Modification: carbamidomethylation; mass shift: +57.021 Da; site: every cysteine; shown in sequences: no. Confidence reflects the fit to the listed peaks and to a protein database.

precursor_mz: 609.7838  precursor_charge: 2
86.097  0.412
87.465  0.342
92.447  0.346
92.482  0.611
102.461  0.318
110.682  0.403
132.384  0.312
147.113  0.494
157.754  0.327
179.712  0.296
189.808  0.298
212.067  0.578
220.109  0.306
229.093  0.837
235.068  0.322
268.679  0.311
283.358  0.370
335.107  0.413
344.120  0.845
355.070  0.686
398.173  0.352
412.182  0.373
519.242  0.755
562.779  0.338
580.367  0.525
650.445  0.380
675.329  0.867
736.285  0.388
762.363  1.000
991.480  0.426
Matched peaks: 86.097 is immonium L/I; 147.113 is y1; 212.067 is b2-NH3; 229.093 is b2; 344.120 is b3; 519.242 is y4; 675.329 is y6; 762.363 is y7
Best hit: NNDLSGVEQDK
Confidence: 0.99
Alternative assignments: none in contention
Calculated mass: 1217.5524 Da; Precursor mass error: +0.5 ppm; Matched intensity: 41%; Observed mass: 1217.553 Da; Order not shown by the fragments: G6-V7, E8-D10

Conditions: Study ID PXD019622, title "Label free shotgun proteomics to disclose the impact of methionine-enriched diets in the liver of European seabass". The biological material was derived from Dicentrarchus labrax. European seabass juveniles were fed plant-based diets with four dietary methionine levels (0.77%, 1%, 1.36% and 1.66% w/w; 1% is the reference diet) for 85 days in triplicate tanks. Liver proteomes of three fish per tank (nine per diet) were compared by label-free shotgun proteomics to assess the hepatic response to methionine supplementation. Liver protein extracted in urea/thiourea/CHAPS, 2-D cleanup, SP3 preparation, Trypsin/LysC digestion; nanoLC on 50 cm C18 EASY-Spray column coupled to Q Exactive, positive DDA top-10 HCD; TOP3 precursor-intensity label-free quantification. Sample conditions: material: liver; time: 85 days of feeding. enzyme=trypsin. The spectra were recorded on Q Exactive.